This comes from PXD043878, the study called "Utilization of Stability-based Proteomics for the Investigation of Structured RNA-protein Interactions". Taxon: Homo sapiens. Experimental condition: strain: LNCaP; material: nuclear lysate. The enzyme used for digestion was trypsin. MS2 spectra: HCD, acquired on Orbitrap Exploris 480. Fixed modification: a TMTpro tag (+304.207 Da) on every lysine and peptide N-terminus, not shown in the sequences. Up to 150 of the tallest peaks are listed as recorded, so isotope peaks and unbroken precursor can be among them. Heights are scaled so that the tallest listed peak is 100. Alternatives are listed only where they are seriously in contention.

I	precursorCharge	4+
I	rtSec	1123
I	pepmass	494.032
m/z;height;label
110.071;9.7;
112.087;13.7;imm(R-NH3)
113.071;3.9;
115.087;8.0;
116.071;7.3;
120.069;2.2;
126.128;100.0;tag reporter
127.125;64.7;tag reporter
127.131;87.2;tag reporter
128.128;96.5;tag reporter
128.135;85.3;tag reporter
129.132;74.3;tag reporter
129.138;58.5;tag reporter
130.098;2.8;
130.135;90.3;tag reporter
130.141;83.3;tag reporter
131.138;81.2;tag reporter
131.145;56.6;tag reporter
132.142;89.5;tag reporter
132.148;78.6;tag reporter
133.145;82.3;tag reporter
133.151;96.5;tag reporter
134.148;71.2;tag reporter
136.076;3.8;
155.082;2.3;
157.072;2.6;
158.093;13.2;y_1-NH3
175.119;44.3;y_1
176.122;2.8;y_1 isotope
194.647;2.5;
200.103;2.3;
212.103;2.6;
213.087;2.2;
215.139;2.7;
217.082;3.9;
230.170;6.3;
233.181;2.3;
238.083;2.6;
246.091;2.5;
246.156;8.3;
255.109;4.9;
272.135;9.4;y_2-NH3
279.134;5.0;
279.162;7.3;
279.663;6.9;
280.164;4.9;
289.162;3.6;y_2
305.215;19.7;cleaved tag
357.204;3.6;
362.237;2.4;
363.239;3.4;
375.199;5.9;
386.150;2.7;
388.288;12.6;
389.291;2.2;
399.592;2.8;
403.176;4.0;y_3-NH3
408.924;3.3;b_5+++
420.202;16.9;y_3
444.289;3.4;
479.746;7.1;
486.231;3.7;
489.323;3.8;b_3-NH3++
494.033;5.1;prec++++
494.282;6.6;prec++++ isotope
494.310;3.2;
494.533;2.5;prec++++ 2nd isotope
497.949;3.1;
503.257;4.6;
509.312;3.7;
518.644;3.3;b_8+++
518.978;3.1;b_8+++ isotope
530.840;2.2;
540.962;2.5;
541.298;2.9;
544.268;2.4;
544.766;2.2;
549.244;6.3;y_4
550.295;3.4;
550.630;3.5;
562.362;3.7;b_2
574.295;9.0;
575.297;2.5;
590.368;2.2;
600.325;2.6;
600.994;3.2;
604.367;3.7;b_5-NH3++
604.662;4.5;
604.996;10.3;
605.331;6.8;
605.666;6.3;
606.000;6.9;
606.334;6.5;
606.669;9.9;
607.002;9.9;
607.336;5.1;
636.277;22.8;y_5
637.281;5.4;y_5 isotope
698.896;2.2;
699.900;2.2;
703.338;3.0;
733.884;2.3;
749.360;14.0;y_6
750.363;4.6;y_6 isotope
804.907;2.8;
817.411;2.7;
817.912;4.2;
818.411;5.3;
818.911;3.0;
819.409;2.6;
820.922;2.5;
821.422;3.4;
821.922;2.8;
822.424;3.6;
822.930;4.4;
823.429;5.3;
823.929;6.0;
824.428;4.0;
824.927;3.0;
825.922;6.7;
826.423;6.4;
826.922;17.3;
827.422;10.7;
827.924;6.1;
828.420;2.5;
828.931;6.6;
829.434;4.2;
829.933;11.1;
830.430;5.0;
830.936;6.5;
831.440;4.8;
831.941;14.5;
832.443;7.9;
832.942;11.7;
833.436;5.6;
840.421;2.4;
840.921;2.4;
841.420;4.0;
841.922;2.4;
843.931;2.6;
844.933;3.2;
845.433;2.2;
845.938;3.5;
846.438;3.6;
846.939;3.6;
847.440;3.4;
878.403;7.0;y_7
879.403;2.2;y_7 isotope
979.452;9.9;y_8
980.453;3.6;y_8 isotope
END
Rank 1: RTKTEISEMNR (99%)
PTMs: only the fixed ones
Chemical formula: C70[13C]14H147N21[15N]4O26S
Share of listed intensity explained: 75%
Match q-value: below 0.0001
Protein's organism: Homo sapiens
Stretches of unproven order: R1-T2